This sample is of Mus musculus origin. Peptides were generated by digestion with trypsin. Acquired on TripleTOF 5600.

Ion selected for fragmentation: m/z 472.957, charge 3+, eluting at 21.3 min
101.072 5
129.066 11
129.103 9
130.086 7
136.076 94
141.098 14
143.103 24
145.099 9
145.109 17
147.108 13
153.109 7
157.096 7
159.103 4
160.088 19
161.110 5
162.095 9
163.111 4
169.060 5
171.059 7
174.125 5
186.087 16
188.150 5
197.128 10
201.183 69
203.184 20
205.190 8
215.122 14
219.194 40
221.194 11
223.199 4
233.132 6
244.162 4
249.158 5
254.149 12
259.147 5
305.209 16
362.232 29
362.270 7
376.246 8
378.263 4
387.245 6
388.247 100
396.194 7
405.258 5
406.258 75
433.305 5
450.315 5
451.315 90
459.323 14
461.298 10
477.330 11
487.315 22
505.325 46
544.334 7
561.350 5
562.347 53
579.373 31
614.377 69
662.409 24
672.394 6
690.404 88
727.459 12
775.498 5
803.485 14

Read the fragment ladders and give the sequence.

A neutral mass of 1415.849 Da follows from the precursor at m/z 472.957 with charge 3+.

y ladder (C-terminus first), start = water + proton (19.018):
y1 451.315: +432.297 = K(+304.21)
y2 614.377: +163.062 = Y
y3 727.459: +113.082 = L/I
Whole peptide (MH+) minus the last y ion: 689.40 = a stretch that the mass alone does not identify

b fragments, read from the N-terminus, starting with one proton (1.007):
b1 406.258: +405.251 = T with the terminal +304.21
b2 505.325: +99.067 = V
b3 562.347: +57.022 = G
b4 690.404: +128.057 = Q
b5 803.485: +113.081 = L/I
What remains between the final b ion and the whole peptide (MH+, less water)? 595.36 = a mass that would fit K(+304.21) + Y

Spectrum assigned to [iTRAQ8plex]-TVGQLYK[iTRAQ8plex] (calc. 1415.860 Da). The masses do not tell L from I, so that choice is not read from the ladders.

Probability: 99%
Assigned peaks:
451.32,y1+
614.38,y2+
727.46,y3+
406.26,b1+
505.33,b2+
562.35,b3+
690.40,b4+
803.49,b5+
433.31,y1-H2O+
487.32,b2-H2O+
544.33,b3-H2O+
672.39,b4-H2O+
378.26,a1+
477.33,a2+
662.41,a4+
775.50,a5+
129.10,int(VG-CO)
157.10,int(VG)
186.09,int(GQ)
101.07,Q immonium
136.08,Y immonium
305.21,cleaved tag